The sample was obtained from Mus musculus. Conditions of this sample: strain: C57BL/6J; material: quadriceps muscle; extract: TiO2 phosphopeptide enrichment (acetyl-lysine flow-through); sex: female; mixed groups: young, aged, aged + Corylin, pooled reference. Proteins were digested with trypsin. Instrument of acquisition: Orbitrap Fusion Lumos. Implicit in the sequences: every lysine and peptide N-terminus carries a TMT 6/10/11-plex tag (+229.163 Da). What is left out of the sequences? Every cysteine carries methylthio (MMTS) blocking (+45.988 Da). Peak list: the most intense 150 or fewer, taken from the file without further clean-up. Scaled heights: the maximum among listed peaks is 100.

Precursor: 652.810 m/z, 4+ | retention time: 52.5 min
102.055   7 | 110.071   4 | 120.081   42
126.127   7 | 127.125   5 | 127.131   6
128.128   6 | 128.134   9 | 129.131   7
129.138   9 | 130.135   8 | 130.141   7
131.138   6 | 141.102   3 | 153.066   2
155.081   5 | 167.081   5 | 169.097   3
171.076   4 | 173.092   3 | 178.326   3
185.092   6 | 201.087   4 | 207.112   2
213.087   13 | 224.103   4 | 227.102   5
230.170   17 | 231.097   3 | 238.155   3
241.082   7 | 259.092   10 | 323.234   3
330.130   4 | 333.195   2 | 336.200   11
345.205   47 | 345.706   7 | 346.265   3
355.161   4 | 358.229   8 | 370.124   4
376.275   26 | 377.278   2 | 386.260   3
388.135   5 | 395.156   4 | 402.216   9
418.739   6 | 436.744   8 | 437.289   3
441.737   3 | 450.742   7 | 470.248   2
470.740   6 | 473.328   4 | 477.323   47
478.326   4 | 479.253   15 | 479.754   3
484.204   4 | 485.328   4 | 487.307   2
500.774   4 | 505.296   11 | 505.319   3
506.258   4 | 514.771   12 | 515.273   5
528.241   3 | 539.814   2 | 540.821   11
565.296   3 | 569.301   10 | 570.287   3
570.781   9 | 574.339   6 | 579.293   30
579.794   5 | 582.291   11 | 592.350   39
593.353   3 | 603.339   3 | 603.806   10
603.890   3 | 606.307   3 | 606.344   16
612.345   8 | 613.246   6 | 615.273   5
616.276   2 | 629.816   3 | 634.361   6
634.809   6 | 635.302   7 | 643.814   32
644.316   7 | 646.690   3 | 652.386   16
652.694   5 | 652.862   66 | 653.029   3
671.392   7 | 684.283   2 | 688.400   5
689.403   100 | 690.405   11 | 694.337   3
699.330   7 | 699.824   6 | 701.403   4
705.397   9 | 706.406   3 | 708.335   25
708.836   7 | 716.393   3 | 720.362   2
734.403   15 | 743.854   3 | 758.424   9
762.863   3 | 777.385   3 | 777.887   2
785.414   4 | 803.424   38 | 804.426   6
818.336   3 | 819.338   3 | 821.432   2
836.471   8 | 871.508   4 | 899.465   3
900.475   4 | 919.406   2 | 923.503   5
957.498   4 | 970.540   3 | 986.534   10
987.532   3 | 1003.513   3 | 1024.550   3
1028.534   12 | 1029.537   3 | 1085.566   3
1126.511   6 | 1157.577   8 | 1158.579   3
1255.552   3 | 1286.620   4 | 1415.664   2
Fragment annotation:
m/z 376.275: y1 +K
m/z 477.323: y2 +T
m/z 592.350: y3 +D
m/z 689.403: y4 +P
m/z 345.205: y4^2+
m/z 836.471: y5 +F
m/z 418.739: y5^2+
m/z 923.503: y6 +S
m/z 1024.550: y7 +T
m/z 777.385: y12^2+
m/z 358.229: b1 +Q
m/z 505.296: b2 +F
m/z 606.344: b3 +T
m/z 734.403: b4 +Q
m/z 1126.511: b8
m/z 1255.552: b9 +E
m/z 574.339: y3-H2O
m/z 671.392: y4-H2O
m/z 336.200: y4-H2O^2+
m/z 716.393: b4-H2O
m/z 803.424: b5-H3PO4
m/z 900.475: b6-H3PO4
m/z 957.498: b7-H3PO4
m/z 1028.534: b8-H3PO4
m/z 1157.577: b9-H3PO4
m/z 1286.620: b10-H3PO4
m/z 1415.664: b11-H3PO4
m/z 706.406: a4
m/z 155.081: int. PG
m/z 173.092: int. AT
m/z 185.092: int. PD-CO
m/z 201.087: int. AE
m/z 213.087: int. PD
m/z 231.097: int. EE-CO
m/z 241.082: int. EE-H2O
m/z 259.092: int. EE
m/z 330.130: int. AEE
m/z 355.161: int. PGAE
m/z 370.124: int. EEE-H2O
m/z 388.135: int. EEE
m/z 484.204: int. PGAEE
m/z 613.246: int. PGAEEE
m/z 102.055: Imm-E
m/z 120.081: Imm-F
m/z 230.170: intact tag
m/z 126.127: tag reporter
m/z 127.125: tag reporter
m/z 127.131: tag reporter
m/z 128.128: tag reporter
m/z 128.134: tag reporter
m/z 129.131: tag reporter
m/z 129.138: tag reporter
m/z 130.135: tag reporter
m/z 130.141: tag reporter
m/z 131.138: tag reporter
m/z 345.706: y4^2+ isotope
m/z 377.278: y1 isotope
m/z 478.326: y2 isotope
m/z 593.353: y3 isotope
m/z 690.405: y4 isotope
m/z 777.887: y12^2+ isotope
m/z 804.426: b5-H3PO4 isotope
m/z 1029.537: b8-H3PO4 isotope
m/z 1158.579: b9-H3PO4 isotope
Proposed peptides:
  QFTQS(ph)PGAEEEATSFPDTK, almost certain, 99%
Modified residues: phosphorylation on S5 | Monoisotopic mass: 2607.2147 Da | Backbone bonds with an ion: 14 of 18 | Taxon: Mus musculus